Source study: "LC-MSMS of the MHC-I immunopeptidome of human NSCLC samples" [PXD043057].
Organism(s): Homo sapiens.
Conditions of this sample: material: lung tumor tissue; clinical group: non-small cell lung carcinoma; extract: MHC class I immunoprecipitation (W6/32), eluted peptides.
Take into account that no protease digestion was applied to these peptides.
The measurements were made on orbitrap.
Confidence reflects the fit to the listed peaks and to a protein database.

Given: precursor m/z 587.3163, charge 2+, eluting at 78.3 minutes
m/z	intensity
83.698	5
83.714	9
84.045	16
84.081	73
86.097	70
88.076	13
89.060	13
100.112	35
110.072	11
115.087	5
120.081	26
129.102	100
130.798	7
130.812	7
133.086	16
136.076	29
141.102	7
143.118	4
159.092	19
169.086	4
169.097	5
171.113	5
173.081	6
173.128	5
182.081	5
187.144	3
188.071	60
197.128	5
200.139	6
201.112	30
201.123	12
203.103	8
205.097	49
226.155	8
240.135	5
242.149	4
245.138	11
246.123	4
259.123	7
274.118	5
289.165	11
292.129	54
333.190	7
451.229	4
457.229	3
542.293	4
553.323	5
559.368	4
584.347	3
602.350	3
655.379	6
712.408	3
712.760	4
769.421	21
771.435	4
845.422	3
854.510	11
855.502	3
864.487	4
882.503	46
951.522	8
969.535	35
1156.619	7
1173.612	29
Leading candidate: KGLQDLGGISW (very high, 99%)
Modifications: none | Matched intensity: 43% | Backbone bonds with an ion: 5 of 10
Annotation: 84.081 imm. K-17, 86.097 imm. L/I, 292.129 y2, 205.097 y1, 882.503 b9, 969.535 b10, 769.421 b8, 159.092 imm. W, 84.045 imm. Q-17, 854.510 a9, 951.522 b10-18, 655.379 b6, 169.097 b2-17, 274.118 y2-18, 864.487 b9-18, 542.293 b5